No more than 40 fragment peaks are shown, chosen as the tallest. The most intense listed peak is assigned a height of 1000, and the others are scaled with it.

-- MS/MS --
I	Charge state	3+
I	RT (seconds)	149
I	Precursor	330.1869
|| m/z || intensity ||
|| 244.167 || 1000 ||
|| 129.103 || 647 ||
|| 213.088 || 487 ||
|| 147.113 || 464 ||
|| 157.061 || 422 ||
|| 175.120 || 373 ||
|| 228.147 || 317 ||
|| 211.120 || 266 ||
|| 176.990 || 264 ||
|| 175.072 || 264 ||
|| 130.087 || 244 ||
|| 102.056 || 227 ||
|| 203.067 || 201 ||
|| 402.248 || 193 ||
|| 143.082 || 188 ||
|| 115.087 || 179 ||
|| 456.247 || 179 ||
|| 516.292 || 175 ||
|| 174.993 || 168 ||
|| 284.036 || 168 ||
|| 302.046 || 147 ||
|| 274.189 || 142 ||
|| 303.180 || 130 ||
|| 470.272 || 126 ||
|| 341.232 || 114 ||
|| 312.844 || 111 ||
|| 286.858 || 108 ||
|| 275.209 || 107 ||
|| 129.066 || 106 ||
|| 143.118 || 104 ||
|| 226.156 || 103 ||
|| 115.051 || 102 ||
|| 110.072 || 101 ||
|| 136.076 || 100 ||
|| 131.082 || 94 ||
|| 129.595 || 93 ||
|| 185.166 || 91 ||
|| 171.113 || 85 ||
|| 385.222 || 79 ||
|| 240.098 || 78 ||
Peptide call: ARIEEDKK
Estimated probability: 0.98
PTMs: none
Calculated mass: 987.5349 Da
Matched intensity: 30%
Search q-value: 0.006
Protein match: Histone deacetylase 2 (HDAC2, Q92769)
Protein positions: 445-452
Residues the ladder does not order: A1-R2, E5-D6
Fragment matches:
- 147.113: y1
- 275.209: y2
- 228.147: b2
- 341.232: b3
- 470.272: b4
- 129.103: y1-H2O
- 130.087: y1-NH3
- 129.595: y2-NH3 2+
- 211.120: b2-NH3
- 102.056: imm. E

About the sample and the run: organism=Homo sapiens. enzyme=trypsin. Fragment spectra were generated by HCD and measured on Q Exactive HF.